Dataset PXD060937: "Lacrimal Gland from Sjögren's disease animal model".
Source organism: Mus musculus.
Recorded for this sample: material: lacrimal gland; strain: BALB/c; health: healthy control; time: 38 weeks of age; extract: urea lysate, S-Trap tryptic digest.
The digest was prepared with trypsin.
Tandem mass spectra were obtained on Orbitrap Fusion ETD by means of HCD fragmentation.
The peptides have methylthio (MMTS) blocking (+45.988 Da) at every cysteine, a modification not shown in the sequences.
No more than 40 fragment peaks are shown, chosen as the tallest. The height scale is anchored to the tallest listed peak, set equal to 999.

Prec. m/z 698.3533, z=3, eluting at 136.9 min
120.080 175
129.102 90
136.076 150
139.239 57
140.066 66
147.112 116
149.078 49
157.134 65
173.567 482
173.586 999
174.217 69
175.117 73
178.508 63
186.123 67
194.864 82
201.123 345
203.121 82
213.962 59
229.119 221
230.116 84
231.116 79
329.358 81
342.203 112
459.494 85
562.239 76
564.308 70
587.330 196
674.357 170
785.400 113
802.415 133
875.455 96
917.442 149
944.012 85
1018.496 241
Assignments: 175.117 = y1, 587.330 = y7, 674.357 = y8, 802.415 = y9, 917.442 = y10, 1018.496 = y11, 229.119 = b2, 342.203 = b3, 785.400 = y9-NH3, 201.123 = a2, 230.116 = int. TGA, 136.076 = immonium Y
Plausible peptides:
#1 DLLVTGAYEITDQSGGAGGLR	very likely, 90%
Molecular formula: C89H145N25O33
Error: -2.7 ppm
Explained intensity: 39%
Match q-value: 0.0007
Precursor neutral mass: 2092.038 Da